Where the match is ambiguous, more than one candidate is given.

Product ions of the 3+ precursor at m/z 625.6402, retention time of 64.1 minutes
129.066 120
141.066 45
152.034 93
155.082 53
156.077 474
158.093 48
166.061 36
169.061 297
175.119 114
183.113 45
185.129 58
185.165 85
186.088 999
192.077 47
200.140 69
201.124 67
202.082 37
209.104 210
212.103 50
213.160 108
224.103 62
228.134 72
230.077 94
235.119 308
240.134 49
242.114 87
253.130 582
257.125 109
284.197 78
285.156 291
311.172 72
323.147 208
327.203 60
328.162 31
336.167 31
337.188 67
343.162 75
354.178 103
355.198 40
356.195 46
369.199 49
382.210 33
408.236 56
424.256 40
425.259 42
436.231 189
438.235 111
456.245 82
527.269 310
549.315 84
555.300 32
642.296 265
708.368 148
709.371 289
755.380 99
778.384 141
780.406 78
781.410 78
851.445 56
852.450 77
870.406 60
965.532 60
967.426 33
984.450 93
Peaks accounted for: 175.119 (y1 +R), 369.199 (y3 +GH), 527.269 (y5 +GT), 642.296 (y6 +D), 755.380 (y7 +I), 870.406 (y8 +D), 984.450 (y9 +N), 209.104 (b2 +AH), 323.147 (b3 +N), 436.231 (b4 +I), 549.315 (b5 +I), 778.384 (b7 +ND), 158.093 (y1-NH3), 967.426 (y9-NH3), 408.236 (a4), 343.162 (int(IND)), 456.245 (int(IIND))
Candidates, best first:
#1 AHNIINDINDIDGTGHR (0.99)
PTMs: none; Molecular formula: C77H123N27O28; Precursor mass error: -2.3 ppm; Bonds covered: 12 of 16; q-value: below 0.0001; Protein's organism: Staphylococcus aureus

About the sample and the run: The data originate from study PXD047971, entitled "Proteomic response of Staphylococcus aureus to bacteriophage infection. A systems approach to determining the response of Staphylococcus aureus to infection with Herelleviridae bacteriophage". The sample was sourced from Staphylococcus aureus. Recorded for this sample: strain: SA191REV (sequence type 239); material: cells; medium: LB. Proteolysis: trypsin. Mass spectrometer used: Q Exactive HF.